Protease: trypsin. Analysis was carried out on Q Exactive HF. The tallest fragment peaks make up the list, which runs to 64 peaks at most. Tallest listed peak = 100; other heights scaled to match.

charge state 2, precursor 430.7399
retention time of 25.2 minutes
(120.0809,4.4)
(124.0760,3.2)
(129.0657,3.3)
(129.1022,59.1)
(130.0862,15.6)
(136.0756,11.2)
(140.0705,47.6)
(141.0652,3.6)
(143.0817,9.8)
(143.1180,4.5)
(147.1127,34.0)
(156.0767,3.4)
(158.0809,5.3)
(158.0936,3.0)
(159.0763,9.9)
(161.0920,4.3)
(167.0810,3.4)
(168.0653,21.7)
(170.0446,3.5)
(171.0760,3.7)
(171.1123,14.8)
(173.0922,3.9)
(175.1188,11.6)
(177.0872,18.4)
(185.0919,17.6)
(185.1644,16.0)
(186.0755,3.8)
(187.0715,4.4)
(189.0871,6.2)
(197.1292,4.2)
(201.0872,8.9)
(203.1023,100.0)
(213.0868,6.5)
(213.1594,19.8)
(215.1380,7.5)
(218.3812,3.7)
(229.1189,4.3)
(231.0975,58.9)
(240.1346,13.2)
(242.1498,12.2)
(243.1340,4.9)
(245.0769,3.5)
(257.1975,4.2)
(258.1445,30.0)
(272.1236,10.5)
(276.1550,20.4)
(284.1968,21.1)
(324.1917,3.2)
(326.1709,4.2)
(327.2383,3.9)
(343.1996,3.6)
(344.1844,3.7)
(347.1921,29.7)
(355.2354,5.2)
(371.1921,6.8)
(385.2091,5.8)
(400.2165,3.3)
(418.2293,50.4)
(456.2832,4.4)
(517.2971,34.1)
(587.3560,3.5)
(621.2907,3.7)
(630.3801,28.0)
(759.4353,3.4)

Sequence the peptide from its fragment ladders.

The precursor's neutral mass is 859.465 Da, given m/z 430.7399 and charge 2+.

y series, C-terminal residue first, counted from water plus a proton (19.018):
y1 147.1127: +128.0949 = K
y2 276.1550: +129.0423 = E
y3 347.1921: +71.0371 = A
y4 418.2293: +71.0372 = A
y5 517.2971: +99.0678 = V
y6 630.3801: +113.0830 = L/I
From: last y ion; to: whole peptide (MH+); difference: 230.09 = a mass that would fit E + T, or M + V

b ladder, starting at 1.007 for a proton, read from the N-terminus:
b2 231.0975: +230.0902 = a mass that would fit E + T, or M + V
b3 344.1844: +113.0869 = L/I

Sequence with mass gaps: [gap 230.0902]LVAAEK. Leu and Ile weigh the same, so both are written L.

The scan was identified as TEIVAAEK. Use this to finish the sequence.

TE weighs 230.090, for the gap of 230.0902.
Its calculated mass is 859.465 Da, and the precursor gives 859.465.

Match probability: 0.99
Peak assignments: 147.1127 y1, 276.1550 y2, 347.1921 y3, 418.2293 y4, 517.2971 y5, 630.3801 y6, 231.0975 b2, 344.1844 b3, 129.1022 y1-H2O, 130.0862 y1-NH3, 258.1445 y2-H2O, 400.2165 y4-H2O, 213.0868 b2-H2O, 326.1709 b3-H2O, 203.1023 a2, 143.0817 internal AA, 143.1180 internal VA-CO, 171.1123 internal VA, 173.0922 internal AE-CO, 185.1644 internal IV-CO, 201.0872 internal AE, 213.1594 internal IV, 215.1380 internal EI-CO, 242.1498 internal VAA, 243.1340 internal EI, 272.1236 internal AAE, 284.1968 internal IVA, 355.2354 internal IVAA, 371.1921 internal VAAE